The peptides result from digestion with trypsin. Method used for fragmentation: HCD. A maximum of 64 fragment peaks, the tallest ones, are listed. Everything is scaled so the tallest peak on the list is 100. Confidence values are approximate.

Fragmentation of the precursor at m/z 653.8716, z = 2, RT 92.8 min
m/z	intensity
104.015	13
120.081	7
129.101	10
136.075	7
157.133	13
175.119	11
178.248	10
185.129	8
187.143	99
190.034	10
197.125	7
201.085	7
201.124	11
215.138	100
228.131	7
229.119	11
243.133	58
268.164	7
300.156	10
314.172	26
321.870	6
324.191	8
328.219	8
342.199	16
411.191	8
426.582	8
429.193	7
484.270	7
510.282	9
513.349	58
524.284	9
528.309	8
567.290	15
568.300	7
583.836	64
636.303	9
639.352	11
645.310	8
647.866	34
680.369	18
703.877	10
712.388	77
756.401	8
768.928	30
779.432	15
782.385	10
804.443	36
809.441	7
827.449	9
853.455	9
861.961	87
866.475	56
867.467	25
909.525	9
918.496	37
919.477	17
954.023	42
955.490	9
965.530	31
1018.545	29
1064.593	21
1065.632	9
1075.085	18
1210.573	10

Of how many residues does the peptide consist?
11 residues long.

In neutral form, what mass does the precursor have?
A neutral mass of 1305.729 Da follows from (m/z − 1.00728) × 2.

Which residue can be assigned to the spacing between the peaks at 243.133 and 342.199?
The gap is 99.066, which matches valine (V), residue mass 99.068.

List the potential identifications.
EIVVSVLTQYR, probability 99%

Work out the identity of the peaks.
136.08 = Imm-Y | 175.12 = y1 | 215.14 = a2 | 243.13 = b2 | 324.19 = b3-H2O | 342.20 = b3 | 528.31 = b5 | 567.29 = y4 | 680.37 = y5 | 779.43 = y6 | 866.48 = y7 | 965.53 = y8 | 1064.59 = y9

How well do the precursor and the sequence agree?
By calculation the m/z is 653.8719, which means an error of -0.5 ppm.